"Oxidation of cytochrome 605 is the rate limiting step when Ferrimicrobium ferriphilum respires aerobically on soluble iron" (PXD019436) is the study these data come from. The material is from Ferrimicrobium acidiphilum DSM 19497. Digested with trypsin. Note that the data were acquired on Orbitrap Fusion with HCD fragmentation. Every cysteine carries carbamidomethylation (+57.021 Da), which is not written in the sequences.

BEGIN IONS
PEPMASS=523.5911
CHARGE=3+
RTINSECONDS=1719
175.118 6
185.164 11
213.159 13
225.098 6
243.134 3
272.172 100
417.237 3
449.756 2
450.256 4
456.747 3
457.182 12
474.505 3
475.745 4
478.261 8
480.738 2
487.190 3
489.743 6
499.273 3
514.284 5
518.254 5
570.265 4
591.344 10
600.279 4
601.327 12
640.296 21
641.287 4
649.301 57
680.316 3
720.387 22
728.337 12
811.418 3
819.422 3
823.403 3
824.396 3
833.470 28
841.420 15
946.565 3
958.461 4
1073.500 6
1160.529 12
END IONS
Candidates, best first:
* HSDFIQLHGFDPR [near certain, 99%]
Elemental formula: C71H101N21O20
Monoisotopic mass: 1567.7532 Da
Mass error: -1.1 ppm
Cleavages seen: 9 of 12
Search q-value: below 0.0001
Precursor neutral mass: 1567.751 Da
Assignments:
ion	m/z
y(1)	175.118
y(2)	272.172
b(2)	225.098
b(4)	487.190
b(5)	600.279
b(6)	728.337
b(7)	841.420
b(8)^2	489.743
b(9)^2	518.254
b(11)^2	649.301
b(7)-H2O	823.403
b(7)-NH3	824.396
b(8)-H2O^2	480.738
b(11)-H2O^2	640.296
int HGFD	457.182
Apparently also in the isolation window: VLIEITTTR [z=2] - b(2) 213.159, y(4) 478.261, y(5) 591.344, y(6) 720.387, y(7) 833.470